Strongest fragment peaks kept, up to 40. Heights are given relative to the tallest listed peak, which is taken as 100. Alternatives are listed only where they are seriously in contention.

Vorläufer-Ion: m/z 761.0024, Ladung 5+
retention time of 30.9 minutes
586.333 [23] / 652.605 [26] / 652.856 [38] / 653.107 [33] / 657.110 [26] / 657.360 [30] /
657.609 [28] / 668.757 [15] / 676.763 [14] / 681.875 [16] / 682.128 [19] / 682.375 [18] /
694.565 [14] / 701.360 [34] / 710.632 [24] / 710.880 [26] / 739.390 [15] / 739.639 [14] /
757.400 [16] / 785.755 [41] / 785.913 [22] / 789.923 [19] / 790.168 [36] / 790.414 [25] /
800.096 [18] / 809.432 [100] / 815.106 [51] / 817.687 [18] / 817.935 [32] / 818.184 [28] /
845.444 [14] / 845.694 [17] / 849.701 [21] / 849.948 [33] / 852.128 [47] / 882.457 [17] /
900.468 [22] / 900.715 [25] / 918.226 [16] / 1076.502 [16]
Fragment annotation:
y(10): 1076.502
b(5): 586.333
b(6) +D: 701.360
b(21)^3: 785.755
b(22)^3 +A: 809.432
b(23)^3 +K: 852.128
precursor-NH3^5: 757.400
Putative IDs:
* RVKSDDLERKLETARQESAAAAKAVDDANKQMAAL isolated at M+1 - toss-up, 60%
Measured neutral mass: 3799.976 Da (M+1 peak)

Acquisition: Source species: Nitrospira moscoviensis. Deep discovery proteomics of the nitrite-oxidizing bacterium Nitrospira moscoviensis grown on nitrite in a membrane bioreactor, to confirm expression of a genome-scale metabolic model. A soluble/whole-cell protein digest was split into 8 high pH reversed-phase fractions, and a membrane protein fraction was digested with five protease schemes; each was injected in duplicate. Sample conditions: strain: M-1; genome: NZ_CP011801.1; material: cells; medium: NOB mineral salts medium with nitrite; setting: membrane bioreactor, steady state; extract: membrane protein fraction (DDM solubilised). Protein digestion was performed with chymotrypsin. Run on Q Exactive.